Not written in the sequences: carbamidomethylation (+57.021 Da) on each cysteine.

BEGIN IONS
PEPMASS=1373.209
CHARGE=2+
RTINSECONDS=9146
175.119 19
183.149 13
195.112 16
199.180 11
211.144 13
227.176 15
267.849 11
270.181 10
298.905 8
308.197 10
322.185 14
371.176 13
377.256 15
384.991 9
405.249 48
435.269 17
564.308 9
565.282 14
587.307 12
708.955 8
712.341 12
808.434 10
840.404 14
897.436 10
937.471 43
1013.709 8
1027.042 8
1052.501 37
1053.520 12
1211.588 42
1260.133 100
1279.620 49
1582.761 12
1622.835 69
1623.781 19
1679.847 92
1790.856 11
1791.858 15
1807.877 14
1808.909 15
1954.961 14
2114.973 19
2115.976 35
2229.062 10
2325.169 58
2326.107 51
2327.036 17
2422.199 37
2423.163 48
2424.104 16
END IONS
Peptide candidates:
#1 LLPPPICFQGPFVQVDELMEIFR (prob. 99%)
Mods: only the fixed ones
Matched intensity: 72%
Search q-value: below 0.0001
Organism: Homo sapiens
Observed mass: 2744.403 Da
Ions assigned: 175.12: y1, 322.19: y2, 435.27: y3, 564.31: y4, 808.43: y6, 937.47: y7, 1052.50: y8, 1279.62: y10, 1622.84: y13, 1679.85: y14, 1807.88: y15, 1954.96: y16, 2114.97: y17, 2325.17: y19, 2422.20: y20, 1211.59: y20++, 1260.13: y21++, 227.18: b2, 1808.91: b16, 1790.86: y15-NH3, 199.18: a2, 183.15: int LP-CO, 195.11: int PP, 211.14: int LP, 308.20: int LPP, 405.25: int LPPP, 712.34: int PPPICF, 1791.86: y15-NH3 iso1, 2115.98: y17 iso1

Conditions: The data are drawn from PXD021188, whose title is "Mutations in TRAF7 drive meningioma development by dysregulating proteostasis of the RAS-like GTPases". The sample under study is from Homo sapiens. Sample details: material: primary meningeal cells; extract: tryptic digest, total proteome. The proteins had been digested by trypsin. Measured on Q Exactive HF.